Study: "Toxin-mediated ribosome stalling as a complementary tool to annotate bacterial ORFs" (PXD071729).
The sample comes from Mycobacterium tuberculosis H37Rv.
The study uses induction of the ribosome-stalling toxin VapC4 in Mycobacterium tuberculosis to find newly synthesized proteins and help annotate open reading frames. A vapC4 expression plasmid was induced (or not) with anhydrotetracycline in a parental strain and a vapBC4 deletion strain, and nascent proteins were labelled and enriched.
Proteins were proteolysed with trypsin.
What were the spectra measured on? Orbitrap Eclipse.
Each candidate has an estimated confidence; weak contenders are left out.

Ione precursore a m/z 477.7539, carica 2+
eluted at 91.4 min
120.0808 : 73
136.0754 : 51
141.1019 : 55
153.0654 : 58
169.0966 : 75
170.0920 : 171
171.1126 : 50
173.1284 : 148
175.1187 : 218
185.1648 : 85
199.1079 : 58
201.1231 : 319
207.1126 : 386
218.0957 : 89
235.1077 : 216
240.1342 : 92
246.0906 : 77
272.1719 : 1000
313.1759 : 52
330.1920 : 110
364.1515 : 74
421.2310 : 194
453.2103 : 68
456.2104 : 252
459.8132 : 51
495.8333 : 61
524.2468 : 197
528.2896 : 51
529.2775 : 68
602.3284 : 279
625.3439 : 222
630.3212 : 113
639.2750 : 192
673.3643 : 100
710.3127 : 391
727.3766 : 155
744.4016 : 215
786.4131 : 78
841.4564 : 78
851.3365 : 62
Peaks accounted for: 175.12 = y(1) | 272.17 = y(2) | 528.29 = y(5) | 625.34 = y(6) | 313.18 = y(6)²⁺ | 201.12 = b(2) | 173.13 = a(2) | 240.13 = internal AAP
Candidates:
1. SLEPNAAPR, probability 99%
PTMs: none
Precursor mass error: +0.2 ppm
Matched intensity: 33%
Bonds covered: 5 of 8
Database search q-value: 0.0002
Source protein: Conserved protein (Rv3909, O05436)
Position in protein: 490-498
Residues whose order the peaks leave open: S1-L2, N5-A7
Looks chimeric with: LPAAPQTTR, charge 2, m/z 477.77; its peaks: 602.33 = y(5) | 673.36 = y(6) | 744.40 = y(7) | 841.46 = y(8)